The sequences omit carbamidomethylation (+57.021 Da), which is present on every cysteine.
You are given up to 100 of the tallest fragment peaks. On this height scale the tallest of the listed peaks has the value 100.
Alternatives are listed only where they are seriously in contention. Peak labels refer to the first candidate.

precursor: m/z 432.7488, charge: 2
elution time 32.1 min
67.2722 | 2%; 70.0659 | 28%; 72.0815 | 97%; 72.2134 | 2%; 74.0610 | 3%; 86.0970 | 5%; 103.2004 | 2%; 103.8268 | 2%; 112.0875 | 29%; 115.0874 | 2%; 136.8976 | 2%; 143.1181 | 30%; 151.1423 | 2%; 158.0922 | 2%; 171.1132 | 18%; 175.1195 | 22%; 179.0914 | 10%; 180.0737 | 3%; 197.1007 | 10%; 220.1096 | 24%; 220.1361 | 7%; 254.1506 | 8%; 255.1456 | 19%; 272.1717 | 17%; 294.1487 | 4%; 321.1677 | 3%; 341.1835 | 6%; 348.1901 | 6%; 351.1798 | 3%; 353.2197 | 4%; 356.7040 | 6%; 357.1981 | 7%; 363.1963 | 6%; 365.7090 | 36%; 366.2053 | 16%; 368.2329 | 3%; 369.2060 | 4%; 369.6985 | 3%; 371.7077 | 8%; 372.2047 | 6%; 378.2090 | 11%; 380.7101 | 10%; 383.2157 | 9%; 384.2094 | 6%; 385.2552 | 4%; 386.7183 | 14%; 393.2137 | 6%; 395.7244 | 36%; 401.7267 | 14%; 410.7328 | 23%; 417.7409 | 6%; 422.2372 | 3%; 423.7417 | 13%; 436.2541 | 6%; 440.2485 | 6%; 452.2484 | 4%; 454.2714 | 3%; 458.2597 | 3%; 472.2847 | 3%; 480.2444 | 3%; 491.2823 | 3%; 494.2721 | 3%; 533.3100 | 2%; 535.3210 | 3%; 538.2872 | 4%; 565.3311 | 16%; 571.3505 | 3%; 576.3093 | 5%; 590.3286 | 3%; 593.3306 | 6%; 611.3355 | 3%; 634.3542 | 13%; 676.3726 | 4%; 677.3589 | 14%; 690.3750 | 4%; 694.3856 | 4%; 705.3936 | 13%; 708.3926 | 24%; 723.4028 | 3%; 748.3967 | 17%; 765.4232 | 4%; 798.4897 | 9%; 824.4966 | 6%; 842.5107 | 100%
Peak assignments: none made
Candidate peptides: no peptide assigned
Measured neutral mass: 863.483 Da

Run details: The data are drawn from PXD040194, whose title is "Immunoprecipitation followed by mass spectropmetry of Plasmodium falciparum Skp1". The sample was prepared from Plasmodium falciparum 3D7. The protein sample was treated with trypsin for digestion. Instrument: Q Exactive HF (fragmentation by HCD).